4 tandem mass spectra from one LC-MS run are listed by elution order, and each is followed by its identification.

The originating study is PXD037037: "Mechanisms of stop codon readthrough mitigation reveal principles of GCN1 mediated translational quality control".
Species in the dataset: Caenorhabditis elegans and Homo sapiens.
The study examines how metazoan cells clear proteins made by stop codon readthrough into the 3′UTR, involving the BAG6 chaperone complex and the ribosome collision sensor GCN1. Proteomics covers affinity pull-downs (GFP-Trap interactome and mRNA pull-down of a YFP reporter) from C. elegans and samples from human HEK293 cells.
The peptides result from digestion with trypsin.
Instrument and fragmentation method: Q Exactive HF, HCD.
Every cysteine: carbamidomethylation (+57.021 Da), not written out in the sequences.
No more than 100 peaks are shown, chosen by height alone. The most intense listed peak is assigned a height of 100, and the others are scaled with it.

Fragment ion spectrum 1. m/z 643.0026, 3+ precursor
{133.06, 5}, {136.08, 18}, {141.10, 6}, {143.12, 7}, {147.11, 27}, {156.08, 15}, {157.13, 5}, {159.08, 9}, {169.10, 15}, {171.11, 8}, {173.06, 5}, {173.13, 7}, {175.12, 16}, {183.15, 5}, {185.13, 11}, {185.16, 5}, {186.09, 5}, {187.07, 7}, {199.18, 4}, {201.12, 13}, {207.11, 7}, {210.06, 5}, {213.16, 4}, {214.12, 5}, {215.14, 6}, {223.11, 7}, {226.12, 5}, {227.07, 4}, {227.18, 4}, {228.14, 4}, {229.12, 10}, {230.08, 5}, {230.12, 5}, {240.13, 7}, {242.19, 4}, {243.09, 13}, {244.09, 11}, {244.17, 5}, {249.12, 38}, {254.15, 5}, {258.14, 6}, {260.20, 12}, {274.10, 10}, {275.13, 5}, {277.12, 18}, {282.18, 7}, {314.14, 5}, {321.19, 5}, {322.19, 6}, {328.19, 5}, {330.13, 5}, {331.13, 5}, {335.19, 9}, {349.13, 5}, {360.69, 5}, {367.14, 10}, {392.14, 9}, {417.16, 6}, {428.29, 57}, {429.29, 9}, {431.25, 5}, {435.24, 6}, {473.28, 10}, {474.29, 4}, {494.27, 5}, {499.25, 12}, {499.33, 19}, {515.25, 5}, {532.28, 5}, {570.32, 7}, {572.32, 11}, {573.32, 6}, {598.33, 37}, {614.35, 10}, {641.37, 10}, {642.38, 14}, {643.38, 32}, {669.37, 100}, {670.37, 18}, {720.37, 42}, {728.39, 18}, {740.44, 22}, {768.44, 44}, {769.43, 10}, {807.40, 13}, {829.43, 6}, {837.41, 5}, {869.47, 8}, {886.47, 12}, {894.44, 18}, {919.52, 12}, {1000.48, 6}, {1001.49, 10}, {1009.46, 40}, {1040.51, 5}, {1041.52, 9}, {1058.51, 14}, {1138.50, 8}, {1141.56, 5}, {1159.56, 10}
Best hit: NREVVAVTGDGTNDAPALK (confidence 98%)
Mods: none | Elemental formula: C80H135N25O30 | Precursor neutral mass: 1925.986 Da
Peak annotations: 669.37: b(6), 428.29: y(4), 768.44: b(7), 598.33: b(5), 147.11: y(1), 740.44: a(7), 499.33: y(5), 728.39: y(7), 670.37: b(6) M+1, 1058.51: y(11), 886.47: y(9), 260.20: y(2), 614.35: y(6), 1001.49: y(10), 274.10: int TGD, 1159.56: y(12), 641.37: a(6), 1041.52: b(10), 335.19: b(6)++, 429.29: y(4) M+1, 240.13: int APA, 282.18: int PAL, 435.24: b(8)++, 258.14: int VTG, 328.19: int EVV, 230.08: int GDG, 1141.56: y(12)-H2O, 331.13: int TND, 1040.51: y(11)-H2O, 242.19: y(2)-H2O
Likely interfering peptide: FEDSSPETAFR, 2+, precursor 643.29. Ions: 175.12: y(1), 277.12: b(2), 322.19: y(2), 392.14: b(3), 494.27: y(4), 720.37: y(6), 807.40: y(7), 894.44: y(8), 1009.46: y(9), 1138.50: y(10)

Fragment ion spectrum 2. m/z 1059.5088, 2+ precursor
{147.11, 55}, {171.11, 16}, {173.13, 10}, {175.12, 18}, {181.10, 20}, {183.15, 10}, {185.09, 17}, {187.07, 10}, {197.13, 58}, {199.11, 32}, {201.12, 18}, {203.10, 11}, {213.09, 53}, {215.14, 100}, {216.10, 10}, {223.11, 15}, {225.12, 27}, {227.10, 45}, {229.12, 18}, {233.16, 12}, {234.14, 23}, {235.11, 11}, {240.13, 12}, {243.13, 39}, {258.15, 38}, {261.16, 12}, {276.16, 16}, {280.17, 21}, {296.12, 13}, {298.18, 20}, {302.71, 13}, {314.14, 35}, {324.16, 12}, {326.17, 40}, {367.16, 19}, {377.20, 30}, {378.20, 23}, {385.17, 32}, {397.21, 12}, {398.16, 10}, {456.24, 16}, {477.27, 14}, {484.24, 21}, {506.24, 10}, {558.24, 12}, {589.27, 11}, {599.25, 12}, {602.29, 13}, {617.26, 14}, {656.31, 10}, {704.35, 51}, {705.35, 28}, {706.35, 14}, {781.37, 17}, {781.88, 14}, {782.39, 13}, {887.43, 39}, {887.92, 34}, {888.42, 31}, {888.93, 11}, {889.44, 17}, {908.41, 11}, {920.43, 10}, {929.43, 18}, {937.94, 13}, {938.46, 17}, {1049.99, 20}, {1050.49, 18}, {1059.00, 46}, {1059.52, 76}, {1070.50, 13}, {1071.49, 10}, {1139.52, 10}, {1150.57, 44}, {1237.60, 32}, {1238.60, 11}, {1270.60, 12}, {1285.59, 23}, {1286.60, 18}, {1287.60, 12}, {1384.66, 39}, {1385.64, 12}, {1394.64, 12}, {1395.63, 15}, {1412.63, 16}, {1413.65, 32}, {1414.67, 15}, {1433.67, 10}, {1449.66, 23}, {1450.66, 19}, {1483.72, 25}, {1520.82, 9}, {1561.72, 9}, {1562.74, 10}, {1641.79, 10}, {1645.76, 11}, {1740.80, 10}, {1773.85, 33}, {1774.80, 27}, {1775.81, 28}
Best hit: SYPESAVFSPDANYLVSGSK (confidence 99%)
Mods: none | Elemental formula: C95H140N22O33 | Precursor neutral mass: 2117.003 Da
Peak annotations: 147.11: y(1), 1150.57: y(11), 1384.66: y(13), 1237.60: y(12), 234.14: y(2), 378.20: y(4), 223.11: a(2), 477.27: y(5), 617.26: b(6)-H2O, 1740.80: b(16)

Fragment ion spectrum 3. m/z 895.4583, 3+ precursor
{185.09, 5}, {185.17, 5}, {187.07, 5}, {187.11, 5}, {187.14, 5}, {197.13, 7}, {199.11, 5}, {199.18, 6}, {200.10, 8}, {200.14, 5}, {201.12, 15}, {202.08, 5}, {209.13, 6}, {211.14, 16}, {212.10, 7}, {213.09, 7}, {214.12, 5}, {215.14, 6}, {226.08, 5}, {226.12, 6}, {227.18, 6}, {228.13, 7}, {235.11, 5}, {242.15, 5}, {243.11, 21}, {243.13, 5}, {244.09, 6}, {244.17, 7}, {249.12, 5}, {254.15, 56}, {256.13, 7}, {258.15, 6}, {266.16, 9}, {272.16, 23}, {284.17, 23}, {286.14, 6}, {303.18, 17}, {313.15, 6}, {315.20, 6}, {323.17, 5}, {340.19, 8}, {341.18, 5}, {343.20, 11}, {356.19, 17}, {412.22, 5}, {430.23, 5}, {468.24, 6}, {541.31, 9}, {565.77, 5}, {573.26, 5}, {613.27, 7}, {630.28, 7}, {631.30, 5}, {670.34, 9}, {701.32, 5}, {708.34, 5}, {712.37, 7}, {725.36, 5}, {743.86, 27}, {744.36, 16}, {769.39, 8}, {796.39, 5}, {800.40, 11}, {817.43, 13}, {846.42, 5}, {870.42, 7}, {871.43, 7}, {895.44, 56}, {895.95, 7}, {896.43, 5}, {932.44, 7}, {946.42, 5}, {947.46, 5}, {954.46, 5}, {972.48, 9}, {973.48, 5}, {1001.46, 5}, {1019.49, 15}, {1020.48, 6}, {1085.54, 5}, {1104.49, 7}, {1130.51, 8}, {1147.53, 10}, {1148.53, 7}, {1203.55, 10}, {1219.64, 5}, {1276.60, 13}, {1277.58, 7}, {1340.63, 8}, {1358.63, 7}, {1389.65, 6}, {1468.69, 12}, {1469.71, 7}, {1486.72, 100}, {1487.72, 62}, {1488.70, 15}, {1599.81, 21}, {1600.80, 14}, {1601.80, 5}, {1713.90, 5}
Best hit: ATVASGGSVNQLLPLEQSDFESAVHK (confidence 99%)
Mods: none | Elemental formula: C116H186N32O41 | Precursor neutral mass: 2683.353 Da
Peak annotations: 1486.72: y(13), 1487.72: y(13) M+1, 254.15: b(3)-H2O, 743.86: y(13)++, 272.16: b(3), 284.17: y(2), 1599.81: y(14), 243.11: int NQ, 356.19: int NQL, 744.36: y(13)++ M+1, 211.14: int LP, 201.12: int TV, 1019.49: y(9), 1276.60: y(11), 817.43: y(7), 1468.69: y(13)-H2O, 343.20: b(4), 800.40: y(14)++, 1147.53: y(10), 266.16: y(2)-H2O, 972.48: b(11), 670.34: y(6), 541.31: y(5), 1130.51: y(10)-NH3, 340.19: int PLE, 712.37: b(9)-H2O, 932.44: y(8), 1469.71: y(13)-H2O M+1, 1148.53: y(10) M+1, 630.28: y(11)-NH3++, 244.17: a(3), 1389.65: y(12), 199.18: int LL-CO, 258.15: int VAS, 215.14: int LE-CO, 468.24: int PLEQ, 227.18: int LL, 315.20: a(4), 565.77: y(10)-NH3++, 430.23: b(5), 242.15: int QL, 954.46: b(11)-H2O, 214.12: int VN, 973.48: b(11) M+1, 243.13: int LE, 412.22: b(5)-H2O, 1085.54: b(12), 1001.46: y(9)-H2O, 631.30: b(8), 187.11: int SV, 202.08: int SGG

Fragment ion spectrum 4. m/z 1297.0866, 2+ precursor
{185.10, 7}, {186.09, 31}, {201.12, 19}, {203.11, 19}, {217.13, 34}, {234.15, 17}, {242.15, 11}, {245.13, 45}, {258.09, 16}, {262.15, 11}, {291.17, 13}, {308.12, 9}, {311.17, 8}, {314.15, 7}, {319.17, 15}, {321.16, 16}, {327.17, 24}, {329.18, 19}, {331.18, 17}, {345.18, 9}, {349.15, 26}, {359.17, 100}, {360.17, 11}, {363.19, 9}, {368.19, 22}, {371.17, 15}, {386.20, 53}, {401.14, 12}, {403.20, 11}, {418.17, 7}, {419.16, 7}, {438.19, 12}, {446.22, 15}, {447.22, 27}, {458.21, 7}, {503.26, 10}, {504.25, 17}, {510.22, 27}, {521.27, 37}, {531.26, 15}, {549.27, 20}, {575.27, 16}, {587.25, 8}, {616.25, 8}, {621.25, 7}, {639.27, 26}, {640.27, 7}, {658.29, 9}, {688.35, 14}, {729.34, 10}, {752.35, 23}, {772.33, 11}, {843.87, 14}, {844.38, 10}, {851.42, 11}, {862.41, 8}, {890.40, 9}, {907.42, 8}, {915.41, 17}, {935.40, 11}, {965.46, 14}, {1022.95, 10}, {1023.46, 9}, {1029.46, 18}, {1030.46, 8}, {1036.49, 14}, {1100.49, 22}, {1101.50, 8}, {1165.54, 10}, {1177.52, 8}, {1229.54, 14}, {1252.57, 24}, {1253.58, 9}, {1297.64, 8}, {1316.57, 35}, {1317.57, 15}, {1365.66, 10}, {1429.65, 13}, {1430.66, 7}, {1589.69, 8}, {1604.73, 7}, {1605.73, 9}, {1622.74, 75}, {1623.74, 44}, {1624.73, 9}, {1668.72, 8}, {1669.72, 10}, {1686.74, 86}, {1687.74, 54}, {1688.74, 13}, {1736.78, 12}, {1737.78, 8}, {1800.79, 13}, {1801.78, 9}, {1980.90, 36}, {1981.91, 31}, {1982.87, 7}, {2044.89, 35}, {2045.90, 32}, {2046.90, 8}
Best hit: SLQGYPFNPCLSEANYLEM[+15.9949]ESK (confidence 99%)
Mods: oxidation on M19 | Elemental formula: C113H169N27O39S2 | Precursor neutral mass: 2592.159 Da
Peak annotations: 359.17: int PFN, 1686.74: y(14), 1622.74: y(14)-CH4SO, 1687.74: y(14) M+1, 386.20: b(4), 1623.74: y(14)-CH4SO M+1, 521.27: a(5), 1980.90: y(17)-CH4SO, 2044.89: y(17), 1316.57: y(11), 2045.90: y(17) M+1, 1981.91: y(17)-CH4SO M+1, 510.22: y(4), 639.27: y(5), 349.15: int QGY, 1252.57: y(11)-CH4SO, 752.35: y(6), 368.19: b(4)-H2O, 1100.49: y(9), 549.27: b(5), 329.18: b(3), 201.12: b(2), 1029.46: y(8), 915.41: y(7), 234.15: y(2), 575.27: y(5)-CH4SO, 1317.57: y(11) M+1, 531.26: b(5)-H2O, 371.17: int PCL, 446.22: y(4)-CH4SO, 1036.49: y(9)-CH4SO, 688.35: y(6)-CH4SO, 843.87: y(14)++, 965.46: y(8)-CH4SO, 1229.54: y(10), 1800.79: y(15), 1429.65: y(12), 1688.74: y(14) M+2, 1736.78: y(15)-CH4SO, 360.17: int PFN M+1, 851.42: y(7)-CH4SO, 844.38: y(14)++ M+1, 1022.95: y(17)++, 1165.54: y(10)-CH4SO, 1365.66: y(12)-CH4SO, 1669.72: y(14)-NH3, 729.34: int PFNPCL, 1801.78: y(15) M+1, 1624.73: y(14)-CH4SO M+2, 1253.58: y(11)-CH4SO M+1, 658.29: int PCLSEA, 345.18: y(3)-H2O, 890.40: b(8)-NH3, 363.19: y(3), 1023.46: y(17)++ M+1, 311.17: b(3)-H2O, 1737.78: y(15)-CH4SO M+1, 1589.69: y(13), 1668.72: y(14)-H2O, 2046.90: y(17) M+2, 1101.50: y(9) M+1, 1030.46: y(8) M+1, 587.25: int PCLSE, 616.25: int PFNPC, 640.27: y(5) M+1, 1430.66: y(12) M+1, 458.21: int PCLS, 621.25: y(5)-H2O